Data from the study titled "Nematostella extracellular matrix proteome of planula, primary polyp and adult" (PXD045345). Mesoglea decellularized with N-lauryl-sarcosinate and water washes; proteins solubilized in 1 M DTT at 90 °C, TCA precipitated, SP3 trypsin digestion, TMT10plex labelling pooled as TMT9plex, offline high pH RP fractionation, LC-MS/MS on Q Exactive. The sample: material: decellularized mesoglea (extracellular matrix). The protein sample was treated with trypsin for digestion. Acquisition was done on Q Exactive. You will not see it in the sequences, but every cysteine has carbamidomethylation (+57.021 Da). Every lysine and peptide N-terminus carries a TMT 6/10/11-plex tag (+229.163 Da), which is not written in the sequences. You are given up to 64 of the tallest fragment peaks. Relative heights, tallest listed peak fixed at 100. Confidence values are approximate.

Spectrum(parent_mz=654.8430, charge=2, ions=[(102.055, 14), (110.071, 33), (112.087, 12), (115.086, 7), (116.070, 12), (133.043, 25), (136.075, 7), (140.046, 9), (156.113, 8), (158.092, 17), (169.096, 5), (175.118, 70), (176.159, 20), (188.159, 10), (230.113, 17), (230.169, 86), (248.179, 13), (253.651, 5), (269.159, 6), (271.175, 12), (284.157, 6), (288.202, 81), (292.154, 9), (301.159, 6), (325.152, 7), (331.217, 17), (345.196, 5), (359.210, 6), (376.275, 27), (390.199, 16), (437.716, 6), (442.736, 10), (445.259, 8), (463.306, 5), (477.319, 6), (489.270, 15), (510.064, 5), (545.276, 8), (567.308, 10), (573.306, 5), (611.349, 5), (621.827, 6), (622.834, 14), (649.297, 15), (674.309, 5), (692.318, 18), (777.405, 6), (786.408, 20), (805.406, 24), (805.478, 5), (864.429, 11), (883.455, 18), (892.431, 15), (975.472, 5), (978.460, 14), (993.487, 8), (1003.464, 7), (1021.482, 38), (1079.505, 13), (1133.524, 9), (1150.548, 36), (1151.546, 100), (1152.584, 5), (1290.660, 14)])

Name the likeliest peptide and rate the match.
1) TNCSLSELR (0.99)

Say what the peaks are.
[(102.055, "immonium E"), (112.087, "immonium R-NH3"), (133.043, "immonium C(cam)"), (158.092, "y1-NH3"), (175.118, "y1"), (230.169, "intact tag"), (271.175, "y2-NH3"), (288.202, "y2"), (331.217, "b1"), (445.259, "b2"), (674.309, "b4-H2O"), (692.318, "b4"), (777.405, "a5"), (805.406, "b5"), (864.429, "y7"), (892.431, "b6"), (978.460, "y8"), (993.487, "a7"), (1003.464, "b7-H2O"), (1021.482, "b7")]

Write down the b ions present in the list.
b1, b2, b4, b5, b6 and b7.

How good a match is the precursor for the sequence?
That is an error of +0.6 ppm, since the calculated m/z is 654.8426.

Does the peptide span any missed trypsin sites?
Count: 0.

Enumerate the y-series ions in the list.
y1, y2, y7 and y8.